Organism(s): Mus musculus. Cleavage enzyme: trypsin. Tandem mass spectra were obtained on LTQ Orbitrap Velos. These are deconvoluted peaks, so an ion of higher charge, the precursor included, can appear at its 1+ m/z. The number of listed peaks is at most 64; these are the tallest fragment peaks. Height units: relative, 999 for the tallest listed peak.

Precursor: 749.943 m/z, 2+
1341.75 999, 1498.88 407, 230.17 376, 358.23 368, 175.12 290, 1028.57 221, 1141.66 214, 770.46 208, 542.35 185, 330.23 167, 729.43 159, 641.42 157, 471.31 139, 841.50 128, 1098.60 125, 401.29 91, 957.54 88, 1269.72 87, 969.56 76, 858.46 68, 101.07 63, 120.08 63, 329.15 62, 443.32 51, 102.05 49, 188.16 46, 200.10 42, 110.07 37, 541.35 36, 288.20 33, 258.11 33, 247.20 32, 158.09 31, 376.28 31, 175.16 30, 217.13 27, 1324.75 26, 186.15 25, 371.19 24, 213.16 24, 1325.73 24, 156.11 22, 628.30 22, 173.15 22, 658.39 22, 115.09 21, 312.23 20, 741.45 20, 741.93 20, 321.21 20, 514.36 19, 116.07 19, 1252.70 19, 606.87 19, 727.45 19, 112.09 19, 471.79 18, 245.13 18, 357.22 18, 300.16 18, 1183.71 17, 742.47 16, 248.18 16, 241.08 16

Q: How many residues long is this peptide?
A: A total of 11 residues.

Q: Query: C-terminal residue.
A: R (arginine).

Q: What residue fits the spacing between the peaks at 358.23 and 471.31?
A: A residue mass of 113.08, that of leucine or isoleucine (L/I), matches the observed gap of 113.08.

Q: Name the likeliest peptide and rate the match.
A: (tmt)-QIAVEAQEILR (firm)

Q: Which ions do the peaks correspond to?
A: 101.07 Q immonium | 102.05 E immonium | 112.09 R-NH3 immonium | 158.09 y1-NH3 | 175.12 y1 | 200.10 int(AQ) | 230.17 cleaved tag | 258.11 int(QE) | 288.20 y2 | 300.16 int(AVE) | 329.15 int(EAQ) | 330.23 a1 | 358.23 b1 | 371.19 int(QEI) | 401.29 y3 | 443.32 a2 | 471.31 b2 | 514.36 a3 | 542.35 b3 | 641.42 b4 | 658.39 y5 | 729.43 y6 | 742.47 a5 | 770.46 b5 | 841.50 b6 | 858.46 y7 | 957.54 y8 | 969.56 b7 | 1028.57 y9 | 1098.60 b8 | 1141.66 y10 | 1498.88 p

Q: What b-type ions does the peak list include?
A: b1, b2, b3, b4, b5, b6, b7 and b8.

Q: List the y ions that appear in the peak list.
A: y1, y2, y3, y5, y6, y7, y8, y9 and y10.

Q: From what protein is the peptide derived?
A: Flotillin-2 (Flot2, Q60634), residues 267 to 277.

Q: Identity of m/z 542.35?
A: That peak, m/z 542.35, is b3: the first 3 residues (QIA), charge 1+.